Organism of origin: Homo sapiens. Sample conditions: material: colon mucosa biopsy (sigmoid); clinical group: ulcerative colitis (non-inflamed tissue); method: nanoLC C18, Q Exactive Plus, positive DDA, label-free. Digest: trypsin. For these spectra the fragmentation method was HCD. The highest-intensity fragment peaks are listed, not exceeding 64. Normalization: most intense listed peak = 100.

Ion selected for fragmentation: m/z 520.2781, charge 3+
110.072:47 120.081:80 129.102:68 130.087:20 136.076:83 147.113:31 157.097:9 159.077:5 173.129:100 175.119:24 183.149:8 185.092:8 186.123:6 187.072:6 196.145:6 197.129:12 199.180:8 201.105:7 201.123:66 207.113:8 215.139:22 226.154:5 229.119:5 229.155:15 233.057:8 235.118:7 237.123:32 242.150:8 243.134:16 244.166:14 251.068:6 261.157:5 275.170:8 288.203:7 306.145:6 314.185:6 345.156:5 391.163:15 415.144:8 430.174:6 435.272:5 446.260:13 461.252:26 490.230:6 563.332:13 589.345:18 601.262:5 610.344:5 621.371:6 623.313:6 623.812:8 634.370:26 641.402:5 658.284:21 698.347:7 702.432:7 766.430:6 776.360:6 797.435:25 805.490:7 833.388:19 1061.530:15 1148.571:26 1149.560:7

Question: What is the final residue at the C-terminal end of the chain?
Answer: Lysine (K)

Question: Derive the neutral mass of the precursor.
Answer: (m/z − 1.00728) × 3 = 1557.812 Da.

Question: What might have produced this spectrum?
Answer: SLLPSDDELKWGAK
Match probability: 0.99

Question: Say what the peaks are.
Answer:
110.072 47 n/a
120.081 80 n/a
129.102 68 y1-H2O
130.087 20 y1-NH3
136.076 83 n/a
147.113 31 y1
157.097 9 n/a
159.077 5 n/a
173.129 100 a2
175.119 24 n/a
183.149 8 n/a
185.092 8 n/a
186.123 6 n/a
187.072 6 n/a
196.145 6 n/a
197.129 12 n/a
199.180 8 n/a
201.105 7 n/a
201.123 66 b2
207.113 8 n/a
215.139 22 n/a
226.154 5 n/a
229.119 5 n/a
229.155 15 n/a
233.057 8 n/a
235.118 7 n/a
237.123 32 n/a
242.150 8 n/a
243.134 16 n/a
244.166 14 n/a
251.068 6 n/a
261.157 5 n/a
275.170 8 y3
288.203 7 n/a
306.145 6 n/a
314.185 6 n/a
345.156 5 n/a
391.163 15 n/a
415.144 8 internal-PSDD
430.174 6 n/a
435.272 5 n/a
446.260 13 n/a
461.252 26 y4
490.230 6 n/a
563.332 13 n/a
589.345 18 y5
601.262 5 n/a
610.344 5 n/a
621.371 6 n/a
623.313 6 y11²⁺
623.812 8 y11²⁺+i
634.370 26 n/a
641.402 5 n/a
658.284 21 n/a
698.347 7 b13-NH3²⁺
702.432 7 y6
766.430 6 n/a
776.360 6 n/a
797.435 25 n/a
805.490 7 n/a
833.388 19 n/a
1061.530 15 y9
1148.571 26 y10
1149.560 7 n/a

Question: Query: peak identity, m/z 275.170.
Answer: Assignment for m/z 275.170: y3, i.e. the last 3 residues (GAK), charge 1+.

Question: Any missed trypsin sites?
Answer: 1 (after K10).